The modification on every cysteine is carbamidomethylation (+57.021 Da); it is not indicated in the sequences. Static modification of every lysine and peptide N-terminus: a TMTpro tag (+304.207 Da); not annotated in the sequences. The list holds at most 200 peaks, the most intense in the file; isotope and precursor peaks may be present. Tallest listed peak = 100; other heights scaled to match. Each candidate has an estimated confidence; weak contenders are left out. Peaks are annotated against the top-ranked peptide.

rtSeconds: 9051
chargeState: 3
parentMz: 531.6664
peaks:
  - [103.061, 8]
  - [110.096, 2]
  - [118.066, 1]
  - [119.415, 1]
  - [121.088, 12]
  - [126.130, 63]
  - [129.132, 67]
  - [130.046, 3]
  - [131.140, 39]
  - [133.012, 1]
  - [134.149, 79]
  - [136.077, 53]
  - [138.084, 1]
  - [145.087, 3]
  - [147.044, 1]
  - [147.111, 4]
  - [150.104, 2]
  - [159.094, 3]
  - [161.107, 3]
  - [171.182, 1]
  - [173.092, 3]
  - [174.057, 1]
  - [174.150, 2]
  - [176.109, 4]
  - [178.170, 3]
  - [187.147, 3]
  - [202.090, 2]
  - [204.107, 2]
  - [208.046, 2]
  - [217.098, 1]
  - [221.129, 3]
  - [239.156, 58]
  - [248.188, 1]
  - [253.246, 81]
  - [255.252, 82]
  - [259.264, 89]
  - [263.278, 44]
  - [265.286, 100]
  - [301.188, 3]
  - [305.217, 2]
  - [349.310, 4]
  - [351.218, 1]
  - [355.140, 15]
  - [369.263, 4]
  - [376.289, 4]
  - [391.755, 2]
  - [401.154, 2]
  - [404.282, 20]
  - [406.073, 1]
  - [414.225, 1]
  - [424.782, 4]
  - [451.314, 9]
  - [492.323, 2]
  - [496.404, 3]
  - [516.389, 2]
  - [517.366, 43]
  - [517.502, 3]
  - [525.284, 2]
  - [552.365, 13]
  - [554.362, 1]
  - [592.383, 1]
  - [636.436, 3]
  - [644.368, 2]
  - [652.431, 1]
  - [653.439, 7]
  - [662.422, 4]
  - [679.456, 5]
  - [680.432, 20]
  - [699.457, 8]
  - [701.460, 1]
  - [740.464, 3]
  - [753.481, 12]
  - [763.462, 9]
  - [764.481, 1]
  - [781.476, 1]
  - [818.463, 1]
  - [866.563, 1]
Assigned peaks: 451.314 -> y1, 552.365 -> y2, 404.282 -> b1, 517.366 -> b2, 680.432 -> b3, 781.476 -> b4, 662.422 -> b3-H2O, 763.462 -> b4-H2O, 376.289 -> a1, 652.431 -> a3, 753.481 -> a4, 136.077 -> imm Y, 126.130 -> reporter, 129.132 -> reporter, 131.140 -> reporter, 134.149 -> reporter
Likeliest peptide: VLYTLFTK
Estimated confidence: 90%
Molecular formula: C65[13C]14H127N11[15N]4O18 | Calculated monoisotopic mass: 1591.9835 Da | Error: -3.8 ppm | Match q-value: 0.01 | Neutral mass: 1591.977 Da | Order not shown by the fragments: L5-F6

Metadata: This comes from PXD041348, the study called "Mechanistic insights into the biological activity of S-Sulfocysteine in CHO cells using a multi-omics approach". The sample was sourced from Cricetulus griseus. The sample: run type: fraction series; strain: CHO-K1 GS; material: cells; extract: tryptic peptides, high pH reversed-phase fraction; fraction: fraction 4. Enzyme: trypsin. The instrument was timsTOF Pro.